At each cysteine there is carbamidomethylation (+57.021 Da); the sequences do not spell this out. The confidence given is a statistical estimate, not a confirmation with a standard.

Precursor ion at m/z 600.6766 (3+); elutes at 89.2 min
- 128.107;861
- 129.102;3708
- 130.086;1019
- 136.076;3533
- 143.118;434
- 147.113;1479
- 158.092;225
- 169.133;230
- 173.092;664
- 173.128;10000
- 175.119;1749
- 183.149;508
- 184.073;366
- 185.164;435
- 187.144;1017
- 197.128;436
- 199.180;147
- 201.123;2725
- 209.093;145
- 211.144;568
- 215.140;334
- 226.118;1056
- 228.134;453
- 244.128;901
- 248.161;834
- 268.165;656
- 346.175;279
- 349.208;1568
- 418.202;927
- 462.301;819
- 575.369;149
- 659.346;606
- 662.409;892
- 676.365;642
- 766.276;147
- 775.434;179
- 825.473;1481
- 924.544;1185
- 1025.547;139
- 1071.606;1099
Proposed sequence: SIATIDKFVYSLITTK [very high]
PTMs: none; Chemical formula: C84H138N18O25; Calculated monoisotopic mass: 1799.0081 Da; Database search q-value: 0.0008; Residues whose order the peaks leave open: S1-I2, A3-K7, S11-I13
Assigned peaks: 173.128: a2+, 129.102: y1-H2O+, 136.076: immonium Y, 201.123: b2+, 349.208: y3+, 825.473: y7+, 147.113: y1+, 924.544: y8+, 1071.606: y9+, 130.086: y1-NH3+, 187.144: int TI-CO, 244.128: int DK, 662.409: y6+, 248.161: y2+, 173.092: int AT, 197.128: int TI-H2O, 215.140: int TI

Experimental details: Species of origin: Arabidopsis thaliana. Conditions of this sample: strain: Col-0; material: roots; treatment: naphthyl acetic acid; dose: 5 µM; time: 3 days after treatment (17 days growth); medium: 0.3x Murashige and Skoog, 1% sucrose, liquid; extract: anti-GFP co-immunoprecipitation of crosslinked microsomes. Protease used: trypsin. Data were collected on Q Exactive.